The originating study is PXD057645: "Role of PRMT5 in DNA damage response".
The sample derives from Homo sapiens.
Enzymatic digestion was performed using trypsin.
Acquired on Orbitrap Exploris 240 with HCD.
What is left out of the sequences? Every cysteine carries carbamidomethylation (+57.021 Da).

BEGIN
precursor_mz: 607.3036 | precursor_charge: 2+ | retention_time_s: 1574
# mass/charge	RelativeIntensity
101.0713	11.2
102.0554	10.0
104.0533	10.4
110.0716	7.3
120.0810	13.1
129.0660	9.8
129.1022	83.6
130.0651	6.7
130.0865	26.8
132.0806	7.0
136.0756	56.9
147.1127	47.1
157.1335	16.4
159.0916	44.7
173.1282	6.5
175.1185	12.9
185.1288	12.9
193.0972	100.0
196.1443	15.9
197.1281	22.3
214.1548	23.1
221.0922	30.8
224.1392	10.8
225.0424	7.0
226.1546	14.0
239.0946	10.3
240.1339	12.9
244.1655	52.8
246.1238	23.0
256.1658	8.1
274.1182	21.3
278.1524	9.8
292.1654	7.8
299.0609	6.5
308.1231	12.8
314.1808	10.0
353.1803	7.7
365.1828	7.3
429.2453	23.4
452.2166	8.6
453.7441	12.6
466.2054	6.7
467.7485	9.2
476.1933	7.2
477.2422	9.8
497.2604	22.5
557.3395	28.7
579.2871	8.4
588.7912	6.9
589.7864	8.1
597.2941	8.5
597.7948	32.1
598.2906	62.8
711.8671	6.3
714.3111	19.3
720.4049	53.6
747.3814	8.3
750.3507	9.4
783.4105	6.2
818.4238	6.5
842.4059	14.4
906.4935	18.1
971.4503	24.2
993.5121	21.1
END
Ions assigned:
mz,ion
101.0713,imm(Q)
129.1022,y1-H2O+
130.0865,y1-NH3+
136.0756,imm(Y)
147.1127,y1+
159.0916,imm(W)
193.0972,a2+
221.0922,b2+
226.1546,y2-H2O+
244.1655,y2+
246.1238,int SW-CO
274.1182,int SW
292.1654,int YK
308.1231,b3+
314.1808,int KGQ
429.2453,y4+
453.7441,y7++
476.1933,b4-H2O+
477.2422,int YKGQ
497.2604,y8++
557.3395,y5+
720.4049,y6+
993.5121,y8+
Match: GYSWYKGQPK (prob. 0.99)
Chemical formula: C58H80N14O15 | Theoretical neutral mass: 1212.5928 Da | Error: -0.1 ppm | Bonds covered: 7 of 9 | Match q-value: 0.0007